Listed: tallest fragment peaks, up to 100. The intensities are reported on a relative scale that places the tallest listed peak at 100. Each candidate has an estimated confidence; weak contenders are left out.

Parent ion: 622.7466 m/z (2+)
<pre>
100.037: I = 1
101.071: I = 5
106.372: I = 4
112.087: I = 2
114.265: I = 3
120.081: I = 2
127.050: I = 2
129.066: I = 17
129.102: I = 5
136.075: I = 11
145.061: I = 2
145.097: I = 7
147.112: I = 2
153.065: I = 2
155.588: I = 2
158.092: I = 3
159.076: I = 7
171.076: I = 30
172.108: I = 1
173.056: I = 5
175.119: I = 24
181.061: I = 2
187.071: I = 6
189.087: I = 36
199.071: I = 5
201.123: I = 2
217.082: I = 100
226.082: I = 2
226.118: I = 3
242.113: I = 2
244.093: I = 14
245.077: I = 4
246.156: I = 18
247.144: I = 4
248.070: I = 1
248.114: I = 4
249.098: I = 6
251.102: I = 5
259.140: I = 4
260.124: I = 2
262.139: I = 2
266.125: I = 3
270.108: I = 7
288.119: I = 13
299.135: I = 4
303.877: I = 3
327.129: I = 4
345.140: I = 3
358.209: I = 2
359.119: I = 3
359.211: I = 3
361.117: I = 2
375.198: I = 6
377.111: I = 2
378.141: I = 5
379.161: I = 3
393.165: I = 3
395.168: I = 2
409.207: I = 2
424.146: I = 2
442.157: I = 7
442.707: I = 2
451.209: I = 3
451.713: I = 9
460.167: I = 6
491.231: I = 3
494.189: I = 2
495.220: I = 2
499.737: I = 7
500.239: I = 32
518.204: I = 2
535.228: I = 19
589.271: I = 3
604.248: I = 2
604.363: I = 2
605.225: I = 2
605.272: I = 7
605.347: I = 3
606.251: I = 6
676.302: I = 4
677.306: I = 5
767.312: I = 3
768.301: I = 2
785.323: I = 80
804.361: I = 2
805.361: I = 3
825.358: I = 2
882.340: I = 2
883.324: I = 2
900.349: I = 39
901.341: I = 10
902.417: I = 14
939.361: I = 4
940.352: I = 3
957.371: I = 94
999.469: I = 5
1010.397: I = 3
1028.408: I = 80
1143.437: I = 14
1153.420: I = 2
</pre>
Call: TDAGDYSC[Carbamidomethyl]EAR [99%]
Modifications: carbamidomethylation on C8 | Calculated monoisotopic mass: 1243.4775 Da | Mass error: +0.9 ppm | Share of listed intensity explained: 73% | Backbone bonds with an ion: 9 of 10 | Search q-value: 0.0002 | Taxon: Homo sapiens | Order not shown by the fragments: Y6-S7
Marked peaks: internal AG-28 = 101.071 | imm. R-17 = 112.087 | internal AG = 129.066 | imm. Y = 136.075 | internal GD-28 = 145.061 | y1-17 = 158.092 | internal DA-28 = 159.076 | internal GD = 173.056 | y1 = 175.119 | internal DA = 187.071 | a2 = 189.087 | b2-18 = 199.071 | b2 = 217.082 | internal DAG = 244.093 | y2 = 246.156 | internal SC[Carbamidomethyl] = 248.070 | internal YS = 251.102 | a3 = 260.124 | b3-18 = 270.108 | b3 = 288.119 | b4-18 = 327.129 | b4 = 345.140 | internal DAGD = 359.119 | internal C[Carbamidomethyl]EA = 361.117 | y3 = 375.198 | internal SC[Carbamidomethyl]E = 377.111 | y6^2 = 393.165 | b5-18 = 442.157 | b5 = 460.167 | y4-17 = 518.204 | y4 = 535.228 | y5-18 = 604.248 | b6-18 = 605.225 | y6-18 = 767.312 | y6-17 = 768.301 | y6 = 785.323 | y7-18 = 882.340 | y7-17 = 883.324 | y7 = 900.349 | y8-18 = 939.361 | y8-17 = 940.352 | y8 = 957.371 | y9-18 = 1010.397 | y9 = 1028.408 | y10 = 1143.437

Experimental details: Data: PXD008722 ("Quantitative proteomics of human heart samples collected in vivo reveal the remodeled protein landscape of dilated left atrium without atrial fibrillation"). The biological material was derived from Homo sapiens. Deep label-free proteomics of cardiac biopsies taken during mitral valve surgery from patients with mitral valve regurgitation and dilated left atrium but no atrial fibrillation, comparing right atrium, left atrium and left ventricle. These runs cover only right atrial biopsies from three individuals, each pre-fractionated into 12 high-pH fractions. Sample conditions: material: right atrium biopsy; clinical group: mitral valve regurgitation; fraction: 5. Digestion enzyme: trypsin. Mass spectrometer Q Exactive, fragmentation HCD.